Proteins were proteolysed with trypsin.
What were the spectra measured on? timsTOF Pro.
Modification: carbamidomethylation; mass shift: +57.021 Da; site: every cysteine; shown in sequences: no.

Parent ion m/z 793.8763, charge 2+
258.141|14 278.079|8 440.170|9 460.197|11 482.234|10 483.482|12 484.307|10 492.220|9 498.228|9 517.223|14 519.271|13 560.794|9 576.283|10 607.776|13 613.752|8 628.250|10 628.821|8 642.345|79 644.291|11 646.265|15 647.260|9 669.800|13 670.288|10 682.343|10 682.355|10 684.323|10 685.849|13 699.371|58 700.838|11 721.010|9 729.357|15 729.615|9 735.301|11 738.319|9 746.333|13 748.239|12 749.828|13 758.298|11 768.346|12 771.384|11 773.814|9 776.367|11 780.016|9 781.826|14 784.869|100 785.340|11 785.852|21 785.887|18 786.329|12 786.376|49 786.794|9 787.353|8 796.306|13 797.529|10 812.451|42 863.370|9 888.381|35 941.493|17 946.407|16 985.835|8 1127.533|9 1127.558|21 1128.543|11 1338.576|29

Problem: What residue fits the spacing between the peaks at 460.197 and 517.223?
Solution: Gap 57.026: glycine (G), residue mass 57.021.

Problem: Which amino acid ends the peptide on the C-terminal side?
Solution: Lysine, K.

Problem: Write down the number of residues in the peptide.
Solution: 15 amino acid residues.

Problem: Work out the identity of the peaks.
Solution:
784.869 → p-H2O++
642.345 → y6
699.371 → y7
812.451 → y8
888.381 → b8
1127.558 → y11
941.493 → y9
646.265 → b6
729.357 → y14++
258.141 → y2-NH3
517.223 → b5
685.849 → y13++
460.197 → b4
682.355 → y7-NH3
628.250 → b6-H2O

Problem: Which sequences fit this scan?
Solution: ESDKGEELGPGNVQK, 99%

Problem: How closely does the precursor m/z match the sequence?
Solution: We calculate m/z 793.8865, so the error is -12.8 ppm.